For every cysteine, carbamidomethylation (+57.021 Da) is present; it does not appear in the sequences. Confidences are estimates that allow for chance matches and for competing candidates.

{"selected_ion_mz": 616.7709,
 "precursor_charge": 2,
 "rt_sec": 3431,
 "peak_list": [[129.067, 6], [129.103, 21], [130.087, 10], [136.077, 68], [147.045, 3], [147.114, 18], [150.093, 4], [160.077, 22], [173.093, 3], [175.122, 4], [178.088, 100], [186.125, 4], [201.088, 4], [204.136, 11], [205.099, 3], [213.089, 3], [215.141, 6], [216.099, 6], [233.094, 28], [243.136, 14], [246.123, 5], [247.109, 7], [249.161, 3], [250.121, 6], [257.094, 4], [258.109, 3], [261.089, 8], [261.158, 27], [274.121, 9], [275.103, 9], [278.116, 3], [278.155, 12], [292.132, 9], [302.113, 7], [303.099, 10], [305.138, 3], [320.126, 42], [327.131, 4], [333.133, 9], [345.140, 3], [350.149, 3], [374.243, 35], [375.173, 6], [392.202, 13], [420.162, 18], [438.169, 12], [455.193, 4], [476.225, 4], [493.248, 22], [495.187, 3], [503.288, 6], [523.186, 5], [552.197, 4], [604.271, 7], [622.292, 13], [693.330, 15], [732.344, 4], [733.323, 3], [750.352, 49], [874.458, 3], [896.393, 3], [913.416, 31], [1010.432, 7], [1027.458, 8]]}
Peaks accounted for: int(GA) 129.067 | y1-H2O 129.103 | y1-NH3 130.087 | imm. Y 136.077 | y1 147.114 | int(AE-CO) 173.093 | a1 178.088 | int(AE) 201.088 | int(TN) 216.099 | int(NY-CO) 250.121 | int(GAE) 258.109 | int(NY) 278.116 | y2 278.155 | a2 292.132 | b2-H2O 302.113 | b2-NH3 303.099 | b2 320.126 | y3-NH3 375.173 | y3 392.202 | a3 455.193 | y4-NH3 476.225 | y4 493.248 | b4-NH3 523.186 | y5 622.292 | y6 693.330 | y7-H2O 732.344 | y7-NH3 733.323 | y7 750.352 | y8-NH3 896.393 | y8 913.416 | y9-NH3 1010.432 | y9 1027.458
Top candidate: (ac)-YNYGAETNMK (fair)

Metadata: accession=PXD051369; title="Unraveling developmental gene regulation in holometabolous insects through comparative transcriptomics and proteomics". Species of origin: Bombyx mori. Experimental condition: material: whole animal; time: egg, freshly laid (white); stage: egg. Digestion protease: trypsin. Fragmentation by HCD; spectra measured on Orbitrap Exploris 480.